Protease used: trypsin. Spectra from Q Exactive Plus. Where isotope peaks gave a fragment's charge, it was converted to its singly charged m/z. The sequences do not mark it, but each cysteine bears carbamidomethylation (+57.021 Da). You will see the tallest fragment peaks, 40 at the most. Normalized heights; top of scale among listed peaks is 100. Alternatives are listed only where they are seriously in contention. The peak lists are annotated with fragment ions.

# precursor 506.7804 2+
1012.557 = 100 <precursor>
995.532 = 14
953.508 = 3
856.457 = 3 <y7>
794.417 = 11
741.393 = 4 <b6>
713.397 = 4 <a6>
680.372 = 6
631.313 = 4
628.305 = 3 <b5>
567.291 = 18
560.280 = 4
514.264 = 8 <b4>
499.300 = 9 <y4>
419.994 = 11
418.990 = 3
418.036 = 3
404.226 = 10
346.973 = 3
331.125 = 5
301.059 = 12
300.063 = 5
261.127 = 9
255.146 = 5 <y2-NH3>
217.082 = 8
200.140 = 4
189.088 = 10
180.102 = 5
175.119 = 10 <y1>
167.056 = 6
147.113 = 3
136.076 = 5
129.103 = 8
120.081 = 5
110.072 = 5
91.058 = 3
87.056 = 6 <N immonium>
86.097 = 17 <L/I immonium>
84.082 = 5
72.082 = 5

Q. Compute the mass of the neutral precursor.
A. 1011.546 Da, from (m/z − 1.00728) × 2.

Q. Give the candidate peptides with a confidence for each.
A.
1) RLEDNLPR | firm, 99%

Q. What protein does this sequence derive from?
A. Glycine--tRNA ligase beta subunit (glyS, A0ABD0BSS2), residues 341 to 348.

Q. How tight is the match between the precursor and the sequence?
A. theoretical_mz=506.7803; error=+0.1 ppm.

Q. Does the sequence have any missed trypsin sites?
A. Yes, 1: after R1.